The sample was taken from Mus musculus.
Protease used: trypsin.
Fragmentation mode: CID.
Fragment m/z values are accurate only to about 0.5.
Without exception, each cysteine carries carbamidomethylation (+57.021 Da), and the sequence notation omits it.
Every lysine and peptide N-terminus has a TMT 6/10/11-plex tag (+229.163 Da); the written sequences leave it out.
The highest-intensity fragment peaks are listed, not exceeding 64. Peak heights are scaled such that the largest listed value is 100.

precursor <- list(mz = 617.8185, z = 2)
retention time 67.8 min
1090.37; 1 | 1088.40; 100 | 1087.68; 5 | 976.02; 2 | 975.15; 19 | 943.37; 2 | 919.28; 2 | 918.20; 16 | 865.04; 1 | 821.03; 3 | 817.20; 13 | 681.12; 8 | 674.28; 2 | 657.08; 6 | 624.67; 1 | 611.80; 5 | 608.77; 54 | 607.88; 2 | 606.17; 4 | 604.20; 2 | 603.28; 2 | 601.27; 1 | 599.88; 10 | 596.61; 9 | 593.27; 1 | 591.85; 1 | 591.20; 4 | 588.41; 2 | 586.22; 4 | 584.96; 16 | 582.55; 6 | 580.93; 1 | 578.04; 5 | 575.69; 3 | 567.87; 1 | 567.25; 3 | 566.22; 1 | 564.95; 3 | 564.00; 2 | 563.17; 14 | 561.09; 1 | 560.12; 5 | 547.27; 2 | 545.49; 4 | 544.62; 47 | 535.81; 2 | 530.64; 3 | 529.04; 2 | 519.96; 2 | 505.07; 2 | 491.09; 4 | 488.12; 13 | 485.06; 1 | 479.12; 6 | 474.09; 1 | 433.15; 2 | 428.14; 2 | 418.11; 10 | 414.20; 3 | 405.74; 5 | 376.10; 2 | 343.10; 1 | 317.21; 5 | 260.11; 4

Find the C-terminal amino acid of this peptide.
Glutamine, symbol Q.

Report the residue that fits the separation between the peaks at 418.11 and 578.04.
With a residue mass of 160.03, cysteine (C) with carbamidomethylation matches the gap of 159.93.

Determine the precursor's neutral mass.
By the relation M = (m/z − 1.00728) × 2, M is 1233.622 Da.

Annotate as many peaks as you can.
y2 +LQ (260.11), y4 +TG (418.11), y5 +C (578.04), y7 +DQ (821.03), b2 +LA (414.20), b4 +DQ (657.08), b5 +C (817.20), b6 +T (918.20), b7 +G (975.15), b8 +L (1088.40), y5-H2O (560.12), prec-H2O^2 (608.77), b6 13C (919.28), b7 13C (976.02)

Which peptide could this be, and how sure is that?
LADQCTGLQ
Match probability: 99%

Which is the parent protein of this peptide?
Tubulin alpha-1A chain (Tuba1a, P68369), residues 125 to 133 (shared; other genes: 3).

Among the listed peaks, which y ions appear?
y2, y4, y5 and y7.